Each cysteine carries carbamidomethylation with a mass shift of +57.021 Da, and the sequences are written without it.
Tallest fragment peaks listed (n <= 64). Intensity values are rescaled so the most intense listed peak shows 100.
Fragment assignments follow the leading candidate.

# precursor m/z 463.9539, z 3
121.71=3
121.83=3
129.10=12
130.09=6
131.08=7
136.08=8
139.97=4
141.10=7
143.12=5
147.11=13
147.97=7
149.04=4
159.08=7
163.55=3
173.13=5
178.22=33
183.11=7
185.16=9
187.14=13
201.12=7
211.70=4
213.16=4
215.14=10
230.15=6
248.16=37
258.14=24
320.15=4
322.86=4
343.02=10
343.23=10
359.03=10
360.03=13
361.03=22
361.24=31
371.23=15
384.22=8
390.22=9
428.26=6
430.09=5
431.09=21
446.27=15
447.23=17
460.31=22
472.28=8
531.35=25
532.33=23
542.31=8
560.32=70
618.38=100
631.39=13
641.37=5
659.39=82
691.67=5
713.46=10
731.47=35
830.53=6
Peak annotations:
618.38	y_6
659.39	b_5
560.32	b_4
248.16	y_2
731.47	y_7
361.24	y_3
531.35	y_5
258.14	int SAV
460.31	y_4
447.23	b_3
371.23	int VLSA
147.11	y_1
631.39	a_5
187.14	int IT-CO
129.10	y_1-H2O
215.14	int IT
343.23	y_3-H2O
713.46	y_7-H2O
390.22	b_2
185.16	int IV-CO
542.31	b_4-H2O
159.08	int SA
201.12	int LS
183.11	int LS-H2O
131.08	int SA-CO
130.09	y_1-NH3
830.53	y_8
230.15	y_2-H2O
173.13	int LS-CO
641.37	b_5-H2O
213.16	int IV
Peptide matches:
1) K(+114.04)FGIVLSAVITK (0.99)
Chemical formula: C65H112N16O17
Theoretical neutral mass: 1388.8391 Da
Precursor mass error: +0.5 ppm
Share of listed intensity explained: 73%
Observed mass: 1388.840 Da
Order taken from the database: K1-F2

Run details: The sample was obtained from Homo sapiens. Experimental condition: strain: HEK293T; material: cells; genotype: mysterin wild type overexpression; extract: K-ε-GG ubiquitin remnant peptide enrichment. Protease for the digest: trypsin. Mass spectrometer: Orbitrap Fusion Lumos. Fragmentation method: HCD.